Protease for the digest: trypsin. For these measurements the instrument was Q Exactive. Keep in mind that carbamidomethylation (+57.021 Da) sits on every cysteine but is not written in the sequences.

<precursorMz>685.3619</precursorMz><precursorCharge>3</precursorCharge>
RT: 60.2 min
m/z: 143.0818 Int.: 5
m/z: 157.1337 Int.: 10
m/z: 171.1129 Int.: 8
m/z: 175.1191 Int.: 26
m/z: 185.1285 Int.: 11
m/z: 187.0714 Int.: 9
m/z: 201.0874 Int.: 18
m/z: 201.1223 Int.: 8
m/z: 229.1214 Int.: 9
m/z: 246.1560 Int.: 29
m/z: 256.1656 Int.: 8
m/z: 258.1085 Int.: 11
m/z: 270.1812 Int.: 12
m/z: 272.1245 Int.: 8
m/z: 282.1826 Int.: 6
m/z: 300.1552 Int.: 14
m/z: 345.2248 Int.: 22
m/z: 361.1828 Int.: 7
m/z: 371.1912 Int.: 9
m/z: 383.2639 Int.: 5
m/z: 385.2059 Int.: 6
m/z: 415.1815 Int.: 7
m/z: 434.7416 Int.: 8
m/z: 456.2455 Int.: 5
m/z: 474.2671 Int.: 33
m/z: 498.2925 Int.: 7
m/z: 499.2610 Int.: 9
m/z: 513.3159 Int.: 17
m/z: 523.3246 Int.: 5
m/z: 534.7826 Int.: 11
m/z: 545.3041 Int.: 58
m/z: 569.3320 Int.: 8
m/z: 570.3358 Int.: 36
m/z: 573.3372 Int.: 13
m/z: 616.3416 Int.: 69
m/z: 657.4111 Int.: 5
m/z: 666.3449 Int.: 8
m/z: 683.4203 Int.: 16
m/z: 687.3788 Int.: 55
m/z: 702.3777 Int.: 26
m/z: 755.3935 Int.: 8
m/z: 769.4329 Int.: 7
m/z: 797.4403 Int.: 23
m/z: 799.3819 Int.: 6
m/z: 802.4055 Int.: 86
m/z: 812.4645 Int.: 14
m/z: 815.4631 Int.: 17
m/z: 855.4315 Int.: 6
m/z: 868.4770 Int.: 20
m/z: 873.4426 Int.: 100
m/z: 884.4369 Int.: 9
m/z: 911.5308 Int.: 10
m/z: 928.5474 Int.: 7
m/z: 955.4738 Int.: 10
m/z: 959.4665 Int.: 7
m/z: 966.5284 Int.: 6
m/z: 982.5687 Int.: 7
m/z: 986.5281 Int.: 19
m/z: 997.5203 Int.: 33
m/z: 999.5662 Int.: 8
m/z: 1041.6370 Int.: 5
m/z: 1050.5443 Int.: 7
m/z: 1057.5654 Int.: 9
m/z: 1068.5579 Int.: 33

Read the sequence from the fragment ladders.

The 3+ precursor ion, m/z 685.3619, has neutral mass 2053.064 Da.

y-ion series, C-terminus onward, starting at 19.018 (water plus a proton):
y1 175.1191: +156.1013 = R
y2 246.1560: +71.0369 = A
y3 345.2248: +99.0688 = V
y4 474.2671: +129.0423 = E
y5 545.3041: +71.0370 = A
y6 616.3416: +71.0375 = A
y7 687.3788: +71.0372 = A
y8 802.4055: +115.0267 = D
y9 873.4426: +71.0371 = A
y10 986.5281: +113.0855 = L/I
y11 1057.5654: +71.0373 = A
What remains between the final y ion and the whole peptide (MH+)? 996.51 = residues not identified by this step

Starting from a proton (1.007), the b series reads from the N-terminus:
b2 171.1129: +170.1056 = a gap that could be A + V, or G + L/I
b3 270.1812: +99.0683 = V
b4 383.2639: +113.0827 = L/I
b5 498.2925: +115.0286 = D
b6 569.3320: +71.0395 = A
b8 797.4403: +228.1083 = a gap that could be D + L/I, or E + V, or M + P
b9 868.4770: +71.0367 = A
b10 997.5203: +129.0433 = E
b11 1068.5579: +71.0376 = A

Combined: {170.1056}VLDA{228.1083}AEALADAAAEVAR. These steps give only the mass of each gap. Any L could be I.

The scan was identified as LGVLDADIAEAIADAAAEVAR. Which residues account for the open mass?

Gap 170.1056 -> LG (170.106)
Gap 228.1083 -> DI (228.111)
Peptide mass: 2053.069 Da (calculated).

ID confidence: 99%
Explained peaks:
143.0818 → internal AA
157.1337 → internal IA-CO
171.1129 → b2
175.1191 → y1
185.1285 → internal IA
187.0714 → internal DA
201.0874 → internal AE
229.1214 → y4-NH3^2+
246.1560 → y2
256.1656 → internal AIA
258.1085 → internal ADA
270.1812 → b3
272.1245 → internal AEA
300.1552 → internal LDA
345.2248 → y3
371.1912 → internal ADIA
383.2639 → b4
385.2059 → internal GVLD
415.1815 → internal LDAD
474.2671 → y4
498.2925 → b5
545.3041 → y5
569.3320 → b6
616.3416 → y6
666.3449 → b7-H2O
687.3788 → y7
797.4403 → b8
802.4055 → y8
855.4315 → y9-H2O
868.4770 → b9
873.4426 → y9
884.4369 → y18-NH3^2+
986.5281 → y10
997.5203 → b10
1050.5443 → b11-H2O
1057.5654 → y11
1068.5579 → b11